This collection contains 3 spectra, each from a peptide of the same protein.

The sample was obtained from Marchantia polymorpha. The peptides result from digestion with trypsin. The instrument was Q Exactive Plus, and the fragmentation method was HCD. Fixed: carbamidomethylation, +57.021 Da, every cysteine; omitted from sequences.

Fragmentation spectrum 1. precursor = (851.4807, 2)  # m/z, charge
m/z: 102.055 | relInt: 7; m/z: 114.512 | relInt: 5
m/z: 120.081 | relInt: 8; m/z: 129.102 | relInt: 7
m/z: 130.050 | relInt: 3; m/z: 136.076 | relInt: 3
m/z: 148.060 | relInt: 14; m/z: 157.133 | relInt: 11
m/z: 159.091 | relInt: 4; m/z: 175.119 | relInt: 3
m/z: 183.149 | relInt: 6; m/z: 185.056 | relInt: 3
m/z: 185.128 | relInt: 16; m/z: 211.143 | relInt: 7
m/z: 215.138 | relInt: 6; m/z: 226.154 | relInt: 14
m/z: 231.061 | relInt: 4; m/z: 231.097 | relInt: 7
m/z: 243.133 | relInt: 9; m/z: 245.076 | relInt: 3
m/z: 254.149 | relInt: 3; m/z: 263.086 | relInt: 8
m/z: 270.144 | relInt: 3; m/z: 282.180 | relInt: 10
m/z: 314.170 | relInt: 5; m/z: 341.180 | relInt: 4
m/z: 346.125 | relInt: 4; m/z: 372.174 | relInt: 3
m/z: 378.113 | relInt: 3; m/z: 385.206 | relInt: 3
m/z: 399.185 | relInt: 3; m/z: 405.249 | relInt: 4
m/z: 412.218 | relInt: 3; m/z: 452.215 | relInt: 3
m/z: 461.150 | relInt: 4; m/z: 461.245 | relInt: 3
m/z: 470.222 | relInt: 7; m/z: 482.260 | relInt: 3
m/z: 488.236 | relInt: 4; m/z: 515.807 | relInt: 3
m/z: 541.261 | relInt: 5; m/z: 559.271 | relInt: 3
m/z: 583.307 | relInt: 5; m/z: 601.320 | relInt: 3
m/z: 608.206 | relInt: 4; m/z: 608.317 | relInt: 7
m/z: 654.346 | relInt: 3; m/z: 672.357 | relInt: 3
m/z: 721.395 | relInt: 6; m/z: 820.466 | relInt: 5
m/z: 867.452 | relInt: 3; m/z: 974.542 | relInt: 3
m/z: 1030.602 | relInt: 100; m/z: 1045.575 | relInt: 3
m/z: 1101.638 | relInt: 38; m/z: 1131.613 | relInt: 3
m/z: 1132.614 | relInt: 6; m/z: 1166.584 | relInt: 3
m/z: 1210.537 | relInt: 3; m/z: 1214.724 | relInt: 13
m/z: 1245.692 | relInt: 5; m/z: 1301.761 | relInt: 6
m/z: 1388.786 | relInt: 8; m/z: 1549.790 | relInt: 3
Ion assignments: {"102.06": "immonium E", "120.08": "immonium F", "157.13": "a2", "175.12": "y1", "183.15": "PI-CO internal", "185.13": "b2", "211.14": "PI internal", "215.14": "LE-CO internal", "243.13": "LE internal", "282.18": "LAP internal", "314.17": "b3", "461.25": "y4", "470.22": "b5-H2O", "488.24": "b5", "515.81": "y9^2", "583.31": "b6-H2O", "601.32": "b6", "608.32": "y5", "654.35": "b7-H2O", "672.36": "b7", "721.40": "y6", "820.47": "y7", "1030.60": "y9", "1101.64": "y10", "1214.72": "y11", "1301.76": "y12", "1388.79": "y13"}
First choice: ALESSLAPIVIFATNR, secure

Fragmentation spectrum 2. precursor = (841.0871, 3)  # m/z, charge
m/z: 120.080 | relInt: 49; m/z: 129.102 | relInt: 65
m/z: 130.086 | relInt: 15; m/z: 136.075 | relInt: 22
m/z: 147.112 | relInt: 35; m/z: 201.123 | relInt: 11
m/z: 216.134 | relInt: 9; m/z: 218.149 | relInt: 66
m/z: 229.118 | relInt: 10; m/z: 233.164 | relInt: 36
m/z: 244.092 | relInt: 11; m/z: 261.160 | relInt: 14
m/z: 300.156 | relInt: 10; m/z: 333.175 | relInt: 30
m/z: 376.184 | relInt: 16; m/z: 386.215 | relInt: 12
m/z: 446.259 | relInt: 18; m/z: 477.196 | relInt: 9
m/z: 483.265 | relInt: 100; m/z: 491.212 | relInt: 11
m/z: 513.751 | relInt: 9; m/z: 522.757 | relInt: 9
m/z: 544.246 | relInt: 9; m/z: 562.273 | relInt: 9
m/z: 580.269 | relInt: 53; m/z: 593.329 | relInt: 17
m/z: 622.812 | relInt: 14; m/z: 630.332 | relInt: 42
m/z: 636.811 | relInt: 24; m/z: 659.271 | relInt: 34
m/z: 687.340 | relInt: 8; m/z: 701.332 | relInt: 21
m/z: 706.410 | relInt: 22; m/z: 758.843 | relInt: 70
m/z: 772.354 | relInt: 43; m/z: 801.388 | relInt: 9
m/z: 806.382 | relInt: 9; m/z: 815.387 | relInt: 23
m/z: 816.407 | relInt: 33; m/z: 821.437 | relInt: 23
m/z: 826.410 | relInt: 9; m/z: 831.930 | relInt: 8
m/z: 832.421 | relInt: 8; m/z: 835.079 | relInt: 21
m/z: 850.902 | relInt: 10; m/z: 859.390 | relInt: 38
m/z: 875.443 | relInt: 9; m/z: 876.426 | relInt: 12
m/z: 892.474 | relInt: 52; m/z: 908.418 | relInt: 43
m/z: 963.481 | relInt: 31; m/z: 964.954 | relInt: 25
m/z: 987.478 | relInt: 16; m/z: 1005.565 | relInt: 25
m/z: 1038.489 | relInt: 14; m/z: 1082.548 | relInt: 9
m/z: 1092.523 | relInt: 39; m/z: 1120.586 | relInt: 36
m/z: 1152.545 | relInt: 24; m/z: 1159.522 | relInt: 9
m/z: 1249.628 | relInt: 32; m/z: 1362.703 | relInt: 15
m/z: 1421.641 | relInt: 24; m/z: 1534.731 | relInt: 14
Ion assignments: {"120.08": "immonium F", "129.10": "y1-H2O", "130.09": "y1-NH3", "147.11": "y1", "201.12": "y2-NH3", "216.13": "SK internal", "218.15": "y2", "229.12": "DI internal", "300.16": "DIA internal", "333.18": "y3", "446.26": "y4", "513.75": "b10-H2O^2", "522.76": "b10^2", "544.25": "b5", "580.27": "b11^2", "593.33": "y5", "636.81": "b12^2", "659.27": "b6", "701.33": "b13^2", "706.41": "y6", "758.84": "b14^2", "772.35": "b7", "806.38": "b15-H2O^2", "815.39": "b15^2", "821.44": "y7", "831.93": "y15^2", "835.08": "precursor-H2O^3", "850.90": "b16^2", "859.39": "b8", "875.44": "y16^2", "892.47": "y8", "908.42": "b17^2", "964.95": "b18^2", "987.48": "b9", "1005.57": "y9", "1038.49": "b19^2", "1120.59": "y10", "1152.55": "b21^2", "1159.52": "b11", "1249.63": "y11", "1362.70": "y12"}
First choice: TNGRDDISKGDLEDIADLFLDAK, secure
Further peaks fit a co-eluting peptide: FIDDVEFWFPPGGR (2+), giving b2 261.16, b3 376.18, y4 386.22, y5 483.27, b4 491.21, y6 630.33, y7 816.41, y8 963.48, y9 1092.52, y12 1421.64, y13 1534.73

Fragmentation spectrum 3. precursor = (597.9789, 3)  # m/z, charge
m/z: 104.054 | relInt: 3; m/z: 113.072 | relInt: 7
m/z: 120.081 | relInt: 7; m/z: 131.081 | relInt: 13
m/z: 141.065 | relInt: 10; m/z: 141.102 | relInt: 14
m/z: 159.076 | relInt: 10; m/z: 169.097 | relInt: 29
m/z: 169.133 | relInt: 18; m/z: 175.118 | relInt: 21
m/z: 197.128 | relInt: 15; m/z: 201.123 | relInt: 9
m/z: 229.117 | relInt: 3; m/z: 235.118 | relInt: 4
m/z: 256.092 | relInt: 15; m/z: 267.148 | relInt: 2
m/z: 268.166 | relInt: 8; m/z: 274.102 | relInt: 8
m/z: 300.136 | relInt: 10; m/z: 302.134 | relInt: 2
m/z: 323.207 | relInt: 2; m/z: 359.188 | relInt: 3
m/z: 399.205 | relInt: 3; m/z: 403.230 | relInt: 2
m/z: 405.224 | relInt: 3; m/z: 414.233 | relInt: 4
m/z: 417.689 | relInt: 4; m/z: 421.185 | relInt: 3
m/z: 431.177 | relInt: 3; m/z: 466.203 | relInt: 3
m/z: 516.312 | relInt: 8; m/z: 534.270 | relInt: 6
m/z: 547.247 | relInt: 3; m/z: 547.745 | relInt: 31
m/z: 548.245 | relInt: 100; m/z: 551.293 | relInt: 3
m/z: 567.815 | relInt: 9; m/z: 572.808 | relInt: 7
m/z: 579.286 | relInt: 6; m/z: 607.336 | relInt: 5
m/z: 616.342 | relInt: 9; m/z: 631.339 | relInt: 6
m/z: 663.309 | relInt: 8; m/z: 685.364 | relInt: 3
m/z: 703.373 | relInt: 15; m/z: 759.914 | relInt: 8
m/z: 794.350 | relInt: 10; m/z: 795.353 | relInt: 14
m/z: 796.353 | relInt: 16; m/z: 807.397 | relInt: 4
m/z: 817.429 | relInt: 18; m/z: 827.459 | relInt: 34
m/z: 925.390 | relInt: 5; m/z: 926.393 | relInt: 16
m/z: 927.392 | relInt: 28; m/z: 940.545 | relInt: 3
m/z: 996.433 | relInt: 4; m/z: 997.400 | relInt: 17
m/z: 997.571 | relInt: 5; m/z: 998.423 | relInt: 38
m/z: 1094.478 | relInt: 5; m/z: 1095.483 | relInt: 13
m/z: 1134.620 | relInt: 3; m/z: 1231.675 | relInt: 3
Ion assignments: {"131.08": "a2", "141.07": "b2-H2O", "159.08": "b2", "175.12": "y1", "256.09": "b3-H2O", "274.10": "b3", "403.23": "y3", "405.22": "y7-H2O^2", "414.23": "y7^2", "417.69": "b9-H2O^2", "516.31": "y4", "567.82": "y10^2", "607.34": "y11-H2O^2", "616.34": "y11^2", "631.34": "y5", "703.37": "y13^2", "759.91": "y14^2", "795.35": "b8", "817.43": "y15^2", "827.46": "y7", "940.55": "y8", "997.57": "y9", "1134.62": "y10", "1231.68": "y11"}
First choice: GTDISSPHGIPVDLLDR, secure
Further peaks fit a co-eluting peptide: VPAMMELMDR (2+), giving b2 197.13, b3 268.17, b4 399.21, y3 421.19, y4 534.27, y5 663.31, y6 794.35, y7 925.39, y8 996.43

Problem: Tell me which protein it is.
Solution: RuvB-like helicase (AXG93_2646s1170, A0A176W4Q7).

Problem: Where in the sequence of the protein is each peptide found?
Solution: ALESSLAPIVIFATNR (318-333), GTDISSPHGIPVDLLDR (340-356), TNGRDDISKGDLEDIADLFLDAK (418-440).

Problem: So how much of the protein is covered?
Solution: 12%, that is 56 of 456 residues.